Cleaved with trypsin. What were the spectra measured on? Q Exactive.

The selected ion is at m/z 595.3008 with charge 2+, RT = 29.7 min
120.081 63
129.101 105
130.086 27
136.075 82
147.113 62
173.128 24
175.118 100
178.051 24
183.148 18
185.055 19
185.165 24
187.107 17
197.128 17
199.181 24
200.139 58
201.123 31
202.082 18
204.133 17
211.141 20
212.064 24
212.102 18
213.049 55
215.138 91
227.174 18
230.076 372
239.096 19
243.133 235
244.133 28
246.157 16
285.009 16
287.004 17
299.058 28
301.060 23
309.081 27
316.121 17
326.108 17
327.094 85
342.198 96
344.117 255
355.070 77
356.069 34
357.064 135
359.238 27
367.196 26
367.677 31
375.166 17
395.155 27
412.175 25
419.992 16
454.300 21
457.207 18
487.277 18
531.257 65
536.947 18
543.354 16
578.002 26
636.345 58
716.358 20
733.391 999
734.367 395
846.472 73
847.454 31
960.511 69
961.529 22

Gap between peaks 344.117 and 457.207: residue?
Between the peaks lies a gap of 113.090, matching leucine or isoleucine (L/I), for which the residue mass is 113.084.

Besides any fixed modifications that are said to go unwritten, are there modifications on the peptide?
Negative.

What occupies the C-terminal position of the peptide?
R = arginine.

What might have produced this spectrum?
DNNLPNYLAR
Posterior probability: 99%
Other possibilities: none found

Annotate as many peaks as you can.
[(136.075, "Y immonium"), (175.118, "y1"), (183.148, "internal LP-CO"), (202.082, "a2"), (211.141, "internal LP"), (212.064, "b2-H2O"), (212.102, "internal PN"), (213.049, "b2-NH3"), (230.076, "b2"), (246.157, "y2"), (316.121, "a3"), (326.108, "b3-H2O"), (327.094, "b3-NH3"), (344.117, "b3"), (359.238, "y3"), (367.196, "y6++"), (375.166, "internal PNY"), (457.207, "b4"), (636.345, "y5"), (716.358, "y6-NH3"), (733.391, "y6"), (846.472, "y7"), (960.511, "y8")]

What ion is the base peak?
At m/z 733.391 the ion is y6, which denotes the last 6 residues (PNYLAR), charge 1+.